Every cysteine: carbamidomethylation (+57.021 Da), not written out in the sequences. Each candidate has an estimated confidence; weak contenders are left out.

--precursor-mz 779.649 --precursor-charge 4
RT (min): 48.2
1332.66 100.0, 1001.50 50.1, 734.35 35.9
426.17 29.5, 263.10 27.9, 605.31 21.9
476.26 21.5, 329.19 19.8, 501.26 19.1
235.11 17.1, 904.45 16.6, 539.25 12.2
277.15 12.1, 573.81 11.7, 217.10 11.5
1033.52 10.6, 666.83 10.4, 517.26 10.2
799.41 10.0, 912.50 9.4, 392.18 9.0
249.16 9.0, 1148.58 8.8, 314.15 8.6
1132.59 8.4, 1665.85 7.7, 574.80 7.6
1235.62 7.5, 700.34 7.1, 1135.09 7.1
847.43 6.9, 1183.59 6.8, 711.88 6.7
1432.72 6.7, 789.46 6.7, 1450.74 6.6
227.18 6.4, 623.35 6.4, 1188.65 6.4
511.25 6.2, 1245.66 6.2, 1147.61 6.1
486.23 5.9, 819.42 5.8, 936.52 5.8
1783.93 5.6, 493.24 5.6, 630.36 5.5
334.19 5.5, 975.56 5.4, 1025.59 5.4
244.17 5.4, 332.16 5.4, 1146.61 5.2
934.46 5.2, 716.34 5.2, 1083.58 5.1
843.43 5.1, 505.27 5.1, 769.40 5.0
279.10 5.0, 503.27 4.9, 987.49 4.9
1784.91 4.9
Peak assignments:
* 329.19 = y3 +PGR
* 476.26 = y4 +F
* 605.31 = y5 +E
* 734.35 = y6 +E
* 847.43 = y7 +I
* 904.45 = y8 +G
* 1001.50 = y9 +P
* 501.26 = y9++
* 1148.58 = y10 +F
* 574.80 = y10++
* 1235.62 = y11 +S
* 1332.66 = y12 +P
* 666.83 = y12++
* 1665.85 = y15 +PHV
* 263.10 = b2 +FD
* 426.17 = b3 +Y
* 539.25 = b4 +L
* 1450.74 = b13
* 1783.93 = b16 +PHV
* 1135.09 = b21++
* 1432.72 = b13-H2O
* 235.11 = a2
* 511.25 = a4
* 227.18 = int(LI)
* 249.16 = int(YL-CO)
* 277.15 = int(YL)
* 279.10 = int(DY)
* 314.15 = int(PSF-H2O)
* 332.16 = int(PSF)
* 334.19 = int(VPH)
* 392.18 = int(DYL)
* 486.23 = int(PSFPG)
* 505.27 = int(DYLI)
Proposed peptide: FDYLIVATGHFSVPHVPSFPGIEEFPGR - near certain
Elemental formula: C149H211N35O39 | Monoisotopic mass: 3114.5603 Da | Intensity explained: 72% | Bonds covered: 14 of 27 | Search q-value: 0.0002 | Precursor neutral mass: 3114.567 Da

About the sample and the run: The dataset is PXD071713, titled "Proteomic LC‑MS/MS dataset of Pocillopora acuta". Taxon: Pocillopora acuta. Recorded for this sample: material: whole larvae (pool of 10); time: stage 4 settler. Digested with trypsin. Instrument: Q Exactive HF; fragmentation: HCD.